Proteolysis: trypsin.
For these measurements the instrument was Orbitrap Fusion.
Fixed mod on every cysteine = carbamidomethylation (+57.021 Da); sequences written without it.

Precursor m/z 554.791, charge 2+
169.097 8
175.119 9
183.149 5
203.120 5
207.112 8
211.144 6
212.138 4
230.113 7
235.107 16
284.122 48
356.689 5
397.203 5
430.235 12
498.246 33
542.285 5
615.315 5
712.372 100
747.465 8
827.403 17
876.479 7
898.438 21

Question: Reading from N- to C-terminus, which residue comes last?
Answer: The residue is arginine (R).

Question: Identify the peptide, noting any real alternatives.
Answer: IPADPANPASR (99%)

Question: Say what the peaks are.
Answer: 169.097 is int(PA) | 175.119 is y1 | 183.149 is a2 | 211.144 is b2 | 284.122 is int(PAD) | 356.689 is y7²⁺ | 397.203 is b4 | 430.235 is y4 | 498.246 is y10²⁺ | 615.315 is y6 | 712.372 is y7 | 827.403 is y8 | 898.438 is y9

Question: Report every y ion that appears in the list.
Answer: y1, y4, y6, y7, y8, y9 and y10.

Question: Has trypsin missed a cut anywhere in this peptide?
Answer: Count: 0.